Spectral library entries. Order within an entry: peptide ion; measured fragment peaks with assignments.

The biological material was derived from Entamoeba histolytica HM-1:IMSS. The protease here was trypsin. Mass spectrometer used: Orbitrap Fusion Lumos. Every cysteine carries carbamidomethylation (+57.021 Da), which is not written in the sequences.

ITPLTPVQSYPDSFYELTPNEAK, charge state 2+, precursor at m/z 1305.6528
183.149 ; intensité 26 internal PL-CO
211.144 ; intensité 32 internal PL
215.139 ; intensité 16 b2
225.018 ; intensité 8
233.091 ; intensité 15
244.213 ; intensité 19
255.075 ; intensité 15
257.969 ; intensité 10
262.085 ; intensité 42
294.182 ; intensité 37 b3-H2O
312.192 ; intensité 84 b3
325.187 ; intensité 28 internal PVQ
341.146 ; intensité 13 internal PNE
391.129 ; intensité 65
421.146 ; intensité 10
425.276 ; intensité 11 b4
476.215 ; intensité 12 internal QSYP
504.212 ; intensité 26
508.314 ; intensité 23 b5-H2O
526.324 ; intensité 15 b5
558.288 ; intensité 80 y5
575.283 ; intensité 12 internal PVQSY
641.329 ; intensité 11 y6-H2O
659.334 ; intensité 32 y6
680.337 ; intensité 12
772.418 ; intensité 17 y7
852.383 ; intensité 13
961.445 ; intensité 11
1008.471 ; intensité 16
1042.999 ; intensité 15 y18++
1189.585 ; intensité 14 y21-H2O++
1198.585 ; intensité 26 y21++
1298.626 ; intensité 26 y11
1413.659 ; intensité 21 y12
1418.688 ; intensité 10
1443.743 ; intensité 11
1510.706 ; intensité 100 y13
1527.692 ; intensité 11
1552.728 ; intensité 21
1673.760 ; intensité 36 y14
1679.829 ; intensité 12
1706.300 ; intensité 12
1726.359 ; intensité 11
1760.788 ; intensité 31 y15
1871.838 ; intensité 17 y16-NH3
1888.893 ; intensité 13
1987.896 ; intensité 13
2084.985 ; intensité 80 y18
How sure: confident, 99%

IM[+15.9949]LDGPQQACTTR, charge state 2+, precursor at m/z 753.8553
169.133 ; intensité 11
175.119 ; intensité 9 y1
180.102 ; intensité 100
197.128 ; intensité 15 b2-CH4SO
199.108 ; intensité 3
213.160 ; intensité 2
226.118 ; intensité 2 internal PQ
227.102 ; intensité 5
233.132 ; intensité 11 a2
244.100 ; intensité 12
244.213 ; intensité 6
261.127 ; intensité 75 b2
276.101 ; intensité 6
276.166 ; intensité 5 y2
286.140 ; intensité 4 internal LDG
300.202 ; intensité 5
310.213 ; intensité 3 b3-CH4SO
312.155 ; intensité 4
332.108 ; intensité 2
354.175 ; intensité 2 internal PQQ
356.145 ; intensité 6
369.176 ; intensité 2
374.211 ; intensité 8 b3
376.153 ; intensité 11 internal M[+15.9949]LD
377.215 ; intensité 8 y3
397.208 ; intensité 3
398.210 ; intensité 4
425.167 ; intensité 3
425.241 ; intensité 8 b4-CH4SO
433.175 ; intensité 7 internal M[+15.9949]LDG
443.177 ; intensité 3
444.179 ; intensité 5
472.717 ; intensité 3 y8-NH3++
481.229 ; intensité 4 y8++
489.238 ; intensité 8 b4
509.742 ; intensité 9 y9++
527.253 ; intensité 9
537.245 ; intensité 19 y4
561.240 ; intensité 2
578.243 ; intensité 3
579.247 ; intensité 5
589.232 ; intensité 4
607.240 ; intensité 2
608.282 ; intensité 28 y5
623.792 ; intensité 3 y11++
656.300 ; intensité 3
664.798 ; intensité 3
712.847 ; intensité 2
719.313 ; intensité 3 y6-NH3
721.853 ; intensité 10 prec-CH4SO++
735.338 ; intensité 6
736.340 ; intensité 26 y6
847.369 ; intensité 5 y7-NH3
864.394 ; intensité 6 y7
944.424 ; intensité 5 y8-NH3
961.451 ; intensité 40 y8
1001.444 ; intensité 6 y9-NH3
1018.473 ; intensité 99 y9
1115.485 ; intensité 5 y10-H2O
1116.481 ; intensité 6 y10-NH3
1133.500 ; intensité 62 y10
1228.570 ; intensité 6 y11-H2O
1229.563 ; intensité 7 y11-NH3
1246.584 ; intensité 77 y11
How sure: confident, 99%

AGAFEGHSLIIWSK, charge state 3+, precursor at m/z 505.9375
155.081 ; intensité 34
159.092 ; intensité 73 Imm-W
167.093 ; intensité 9 internal GH-CO
191.118 ; intensité 35 internal AF-CO
195.088 ; intensité 17 internal GH
197.128 ; intensité 47
200.103 ; intensité 20 b3
216.134 ; intensité 23 y2-H2O
219.113 ; intensité 11 internal AF
225.124 ; intensité 13
234.145 ; intensité 100 y2
246.181 ; intensité 18
249.124 ; intensité 16 internal FE-CO
264.108 ; intensité 9
276.135 ; intensité 14 internal GAF
277.118 ; intensité 16 internal FE
314.207 ; intensité 9 internal SLI
354.184 ; intensité 9
394.253 ; intensité 11
420.224 ; intensité 74 y3
427.292 ; intensité 10 internal SLII
443.204 ; intensité 10
470.216 ; intensité 14
492.289 ; intensité 21 y8++
503.280 ; intensité 9
508.286 ; intensité 9
511.792 ; intensité 16 y9-H2O++
520.798 ; intensité 20 y9++
533.308 ; intensité 39 y4
541.321 ; intensité 9
542.325 ; intensité 13
576.312 ; intensité 22 y10-H2O++
585.318 ; intensité 38 y10++
621.370 ; intensité 11
637.330 ; intensité 16
646.393 ; intensité 23 y5
649.848 ; intensité 10 y11-H2O++
650.349 ; intensité 10 y11-H2O++ isotope
656.349 ; intensité 12
657.350 ; intensité 13
658.352 ; intensité 18
658.852 ; intensité 39 y11++
671.315 ; intensité 10
686.288 ; intensité 10
694.370 ; intensité 9 y12++
694.874 ; intensité 13 y12++ isotope
722.881 ; intensité 22 y13++
723.385 ; intensité 25 y13++ isotope
742.353 ; intensité 10
759.474 ; intensité 14 y6
767.381 ; intensité 9
768.382 ; intensité 23
781.363 ; intensité 9
784.398 ; intensité 25
799.372 ; intensité 14
846.508 ; intensité 47 y7
855.436 ; intensité 13
897.483 ; intensité 17
912.456 ; intensité 28
968.515 ; intensité 10
983.561 ; intensité 10 y8
1025.540 ; intensité 22
1040.590 ; intensité 29 y9
1169.624 ; intensité 11 y10
How sure: confident, 99%

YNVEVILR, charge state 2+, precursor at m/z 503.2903
110.071 ; intensité 16
119.049 ; intensité 4
120.081 ; intensité 15
124.039 ; intensité 7
129.102 ; intensité 15
130.086 ; intensité 9
133.086 ; intensité 5
136.076 ; intensité 100 Imm-Y
147.044 ; intensité 4
147.113 ; intensité 11
148.076 ; intensité 3
149.045 ; intensité 17
167.055 ; intensité 17
169.133 ; intensité 7
173.128 ; intensité 2
175.119 ; intensité 11 y1
188.037 ; intensité 3
193.097 ; intensité 4
200.139 ; intensité 3
201.124 ; intensité 2
205.064 ; intensité 5
205.097 ; intensité 3
221.092 ; intensité 4
227.103 ; intensité 5
233.092 ; intensité 7
233.132 ; intensité 17
235.144 ; intensité 3
239.094 ; intensité 4
244.213 ; intensité 6
250.118 ; intensité 3 a2
260.197 ; intensité 4
261.087 ; intensité 4 b2-NH3
261.127 ; intensité 4
267.116 ; intensité 3
278.113 ; intensité 11 b2
281.051 ; intensité 12
293.184 ; intensité 2
299.062 ; intensité 41
300.203 ; intensité 3
326.171 ; intensité 7
332.160 ; intensité 4
344.976 ; intensité 12
352.198 ; intensité 4
359.029 ; intensité 8
359.265 ; intensité 2
369.224 ; intensité 14
376.155 ; intensité 4
401.287 ; intensité 3 y3
415.037 ; intensité 17
482.309 ; intensité 4
500.356 ; intensité 11 y4
569.834 ; intensité 2
585.360 ; intensité 17
629.393 ; intensité 19 y5
630.386 ; intensité 6
704.408 ; intensité 3
722.420 ; intensité 5
728.465 ; intensité 16 y6
744.399 ; intensité 18
825.484 ; intensité 2 y7-NH3
835.503 ; intensité 4
842.507 ; intensité 7 y7
867.471 ; intensité 6
991.595 ; intensité 3
How sure: confident, 99%

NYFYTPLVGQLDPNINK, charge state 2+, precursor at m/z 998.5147
183.149 ; intensité 10 internal PL-CO
185.092 ; intensité 4
211.144 ; intensité 13 internal PL
212.103 ; intensité 11 internal PN
216.098 ; intensité 5
233.092 ; intensité 6
234.109 ; intensité 5
244.213 ; intensité 24
250.119 ; intensité 60 a2
260.103 ; intensité 5 b2-H2O
261.156 ; intensité 19 y2
265.118 ; intensité 7 internal YT
278.114 ; intensité 64 b2
283.143 ; intensité 12 internal YF-CO
300.204 ; intensité 5
310.213 ; intensité 7 internal PLV
311.139 ; intensité 18 internal YF
312.192 ; intensité 4 internal TPL
325.187 ; intensité 7 internal PNI
328.186 ; intensité 5
361.151 ; intensité 4
374.240 ; intensité 4 y3
379.163 ; intensité 6
394.178 ; intensité 8 internal FYT-H2O
407.172 ; intensité 6 b3-H2O
408.156 ; intensité 7 b3-NH3
412.187 ; intensité 9 internal FYT
418.194 ; intensité 15
425.182 ; intensité 88 b3
439.229 ; intensité 6 internal PNIN
440.216 ; intensité 5 internal LDPN
481.209 ; intensité 5
567.325 ; intensité 4
568.310 ; intensité 8 y5-NH3
585.335 ; intensité 100 y5
588.245 ; intensité 5 b4
608.376 ; intensité 4 internal PLVGQL
644.274 ; intensité 4
654.367 ; intensité 9 y12++
672.271 ; intensité 4 b5-NH3
689.292 ; intensité 7 b5
700.362 ; intensité 16 y6
723.403 ; intensité 32
738.378 ; intensité 6
813.444 ; intensité 10 y7
824.456 ; intensité 8
837.446 ; intensité 4
931.490 ; intensité 4
935.505 ; intensité 4
941.504 ; intensité 4 y8
966.506 ; intensité 9
981.495 ; intensité 7 y9-NH3
1000.521 ; intensité 4
1047.583 ; intensité 7
1097.603 ; intensité 12 y10
1210.674 ; intensité 5 y11
1246.679 ; intensité 5
1253.603 ; intensité 5
1274.679 ; intensité 14
1290.711 ; intensité 7 y12-NH3
1307.730 ; intensité 76 y12
1408.779 ; intensité 21 y13
1571.847 ; intensité 14 y14
1718.902 ; intensité 5 y15
How sure: confident, 99%